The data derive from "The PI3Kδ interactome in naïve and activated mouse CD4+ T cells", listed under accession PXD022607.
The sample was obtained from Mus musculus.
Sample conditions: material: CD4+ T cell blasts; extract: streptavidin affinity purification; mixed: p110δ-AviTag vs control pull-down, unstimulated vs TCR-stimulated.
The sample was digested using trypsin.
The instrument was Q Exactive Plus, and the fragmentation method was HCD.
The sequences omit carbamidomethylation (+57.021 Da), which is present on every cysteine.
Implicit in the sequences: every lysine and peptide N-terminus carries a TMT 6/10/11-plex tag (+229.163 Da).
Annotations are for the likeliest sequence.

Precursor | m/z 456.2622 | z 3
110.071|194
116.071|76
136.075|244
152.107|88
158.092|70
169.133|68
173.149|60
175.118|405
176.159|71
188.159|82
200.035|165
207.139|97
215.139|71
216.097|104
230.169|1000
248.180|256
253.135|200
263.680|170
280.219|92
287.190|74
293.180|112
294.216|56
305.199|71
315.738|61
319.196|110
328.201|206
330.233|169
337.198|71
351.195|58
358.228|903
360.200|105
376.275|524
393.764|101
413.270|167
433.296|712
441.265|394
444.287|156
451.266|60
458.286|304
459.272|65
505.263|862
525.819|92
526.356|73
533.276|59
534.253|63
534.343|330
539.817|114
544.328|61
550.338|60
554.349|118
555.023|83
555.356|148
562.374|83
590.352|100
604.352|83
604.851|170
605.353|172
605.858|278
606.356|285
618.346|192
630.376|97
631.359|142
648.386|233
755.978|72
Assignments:
m/z 376.275: y1
m/z 433.296: y2
m/z 534.343: y3
m/z 648.386: y4
m/z 287.190: b1
m/z 358.228: b2
m/z 505.263: b3
m/z 618.346: b4
m/z 630.376: y4-H2O
m/z 631.359: y4-NH3
m/z 441.265: b3-CH4SO
m/z 554.349: b4-CH4SO
m/z 330.233: a2
m/z 590.352: a4
m/z 230.169: whole tag
Ranking:
* GAM(ox)LTNTGK: secure
PTMs: oxidation on M3
Organism: Mus musculus
Neutral mass: 1365.765 Da